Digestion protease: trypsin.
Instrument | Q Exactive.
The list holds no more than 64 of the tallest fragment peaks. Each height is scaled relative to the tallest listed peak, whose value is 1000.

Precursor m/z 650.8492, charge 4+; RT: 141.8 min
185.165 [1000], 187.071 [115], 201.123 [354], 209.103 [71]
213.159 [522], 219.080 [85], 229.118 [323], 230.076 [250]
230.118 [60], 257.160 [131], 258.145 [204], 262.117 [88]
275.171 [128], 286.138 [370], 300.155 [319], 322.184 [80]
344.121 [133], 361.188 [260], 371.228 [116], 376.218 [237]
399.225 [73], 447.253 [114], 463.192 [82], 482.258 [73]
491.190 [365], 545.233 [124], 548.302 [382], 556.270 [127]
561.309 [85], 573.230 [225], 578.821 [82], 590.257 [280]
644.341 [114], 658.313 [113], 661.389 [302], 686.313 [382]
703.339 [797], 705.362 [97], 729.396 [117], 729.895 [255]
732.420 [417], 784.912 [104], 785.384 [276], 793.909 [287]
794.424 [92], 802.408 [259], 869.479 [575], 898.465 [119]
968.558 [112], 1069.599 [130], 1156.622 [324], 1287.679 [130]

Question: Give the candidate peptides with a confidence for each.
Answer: VINDNFVIVEGLMSTVHAITATQK 0.99

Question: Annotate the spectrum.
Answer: 185.165 is a2, 187.071 is EG internal, 201.123 is TV internal, 209.103 is HA internal, 213.159 is b2, 219.080 is MS internal, 229.118 is VE internal, 230.076 is ND internal, 257.160 is y2-H2O, 258.145 is y2-NH3, 262.117 is NF internal, 275.171 is y2, 286.138 is VEG internal, 300.155 is EGL internal, 322.184 is HAI internal, 344.121 is NDN internal, 361.188 is NFV internal, 376.218 is y3, 399.225 is IVEG internal, 447.253 is y4, 491.190 is NDNF internal, 548.302 is y5, 556.270 is b5, 578.821 is y11++, 644.341 is y12++, 661.389 is y6, 686.313 is b6-NH3, 703.339 is b6, 729.396 is y14++, 732.420 is y7, 784.912 is y15-H2O++, 785.384 is b7-NH3, 793.909 is y15++, 802.408 is b7, 869.479 is y8, 898.465 is b8-NH3, 968.558 is y9, 1069.599 is y10, 1156.622 is y11, 1287.679 is y12

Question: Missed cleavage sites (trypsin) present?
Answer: Zero.